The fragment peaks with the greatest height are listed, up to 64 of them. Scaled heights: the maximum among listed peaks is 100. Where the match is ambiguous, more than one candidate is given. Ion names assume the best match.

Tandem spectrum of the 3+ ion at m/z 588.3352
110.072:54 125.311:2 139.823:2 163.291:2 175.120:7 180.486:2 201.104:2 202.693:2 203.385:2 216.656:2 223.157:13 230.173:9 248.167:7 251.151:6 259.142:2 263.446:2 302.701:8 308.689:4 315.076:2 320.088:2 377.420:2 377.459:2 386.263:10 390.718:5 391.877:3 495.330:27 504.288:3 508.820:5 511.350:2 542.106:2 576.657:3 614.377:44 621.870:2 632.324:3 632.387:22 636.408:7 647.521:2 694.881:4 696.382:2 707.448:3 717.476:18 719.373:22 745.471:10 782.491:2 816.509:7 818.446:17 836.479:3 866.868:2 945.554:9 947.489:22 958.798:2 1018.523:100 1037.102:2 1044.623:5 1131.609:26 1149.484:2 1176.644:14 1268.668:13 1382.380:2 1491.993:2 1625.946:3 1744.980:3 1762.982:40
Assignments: 175.120 y1, 719.373 y6, 818.446 y7, 947.489 y8, 1018.523 y9, 1131.609 y10, 1268.668 y11, 495.330 b2, 248.167 b2++, 632.387 b3, 745.471 b4, 816.509 b5, 945.554 b6, 1044.623 b7, 694.881 b10++, 259.142 y2-NH3, 614.377 b3-H2O, 717.476 a4, 1762.982 prec, 223.157 int(HI-CO), 251.151 int(HI), 110.072 Imm-H, 230.173 cleaved tag
Top candidate: HK(tmt)HIAEVSQEVTR
Conf.: very likely
Close rivals: none
Calculated monoisotopic mass: 1761.9689 Da
Precursor error: +8.4 ppm
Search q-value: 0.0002
Protein match: Syntaxin-binding protein 1 (Stxbp1, O08599)
Position in protein: 293-305
Taxon: Mus musculus
Order taken from the database: H1-K2, S8-E10, V11-T12

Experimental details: Sampled organism(s): Mus musculus. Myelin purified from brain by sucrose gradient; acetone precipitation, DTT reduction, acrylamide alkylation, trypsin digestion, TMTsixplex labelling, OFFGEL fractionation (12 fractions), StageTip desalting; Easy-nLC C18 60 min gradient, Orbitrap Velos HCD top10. Sample conditions: material: brain myelin; mixed conditions: wild type and FA2H knockout at 6, 13 and 17 months. The proteins were cleaved with trypsin. Run on LTQ Orbitrap Velos. Fragments with a clear isotope pattern were recalculated as singly charged ions.